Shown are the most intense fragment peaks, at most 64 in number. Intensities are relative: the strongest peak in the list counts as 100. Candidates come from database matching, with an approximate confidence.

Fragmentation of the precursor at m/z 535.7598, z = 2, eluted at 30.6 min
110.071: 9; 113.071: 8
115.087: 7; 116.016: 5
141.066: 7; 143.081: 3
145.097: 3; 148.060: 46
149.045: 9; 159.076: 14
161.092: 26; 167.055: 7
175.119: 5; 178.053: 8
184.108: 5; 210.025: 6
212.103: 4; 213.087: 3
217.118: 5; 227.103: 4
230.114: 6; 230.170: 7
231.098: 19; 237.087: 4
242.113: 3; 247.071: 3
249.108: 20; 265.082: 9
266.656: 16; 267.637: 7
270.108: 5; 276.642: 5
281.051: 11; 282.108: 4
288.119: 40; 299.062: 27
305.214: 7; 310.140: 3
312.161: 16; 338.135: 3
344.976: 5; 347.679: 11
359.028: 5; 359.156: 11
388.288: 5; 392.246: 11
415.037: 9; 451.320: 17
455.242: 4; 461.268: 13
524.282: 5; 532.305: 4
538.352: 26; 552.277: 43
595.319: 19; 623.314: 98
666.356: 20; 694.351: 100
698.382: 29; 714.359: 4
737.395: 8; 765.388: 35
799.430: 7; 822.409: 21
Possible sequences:
1. [TMTpro]-SC[Carbamidomethyl]AAAGTE, probability 99%
Theoretical neutral mass: 1069.5035 Da; Error: +1.5 ppm; Intensity explained: 60%; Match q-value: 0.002; Species: Sus scrofa; Measured neutral mass: 1069.505 Da
Peak annotations:
m/z 148.06: y1
m/z 249.11: y2
m/z 392.25: b1
m/z 552.28: b2
m/z 623.31: b3
m/z 694.35: b4
m/z 765.39: b5
m/z 822.41: b6
m/z 231.10: y2-18
m/z 288.12: y3-18
m/z 359.16: y4-18
m/z 524.28: a2
m/z 595.32: a3
m/z 666.36: a4
m/z 737.40: a5
m/z 115.09: int. AA-28
m/z 141.07: int. GT-18
m/z 143.08: int. AA
m/z 159.08: int. GT
m/z 212.10: int. AGT-18
m/z 230.11: int. AGT
m/z 305.21: intact tag

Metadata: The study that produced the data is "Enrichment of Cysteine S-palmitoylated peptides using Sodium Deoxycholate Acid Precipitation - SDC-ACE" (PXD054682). Species in the dataset: Acyrthosiphon pisum and Mus musculus. Sample details: material: tissue membrane protein fraction (pooled TMT mix of six tissues); tmt channels: kidney, heart, brain, liver, brown adipose tissue, white adipose tissue (2 replicates each), tissue mixture; extract: SDC-ACE enriched de-palmitoylated peptides; method: TMTpro labelling, high pH RP fractionation, Orbitrap Exploris 480, HCD; fraction: high pH fraction 04. Digestion protease: trypsin. Spectra were acquired by HCD fragmentation.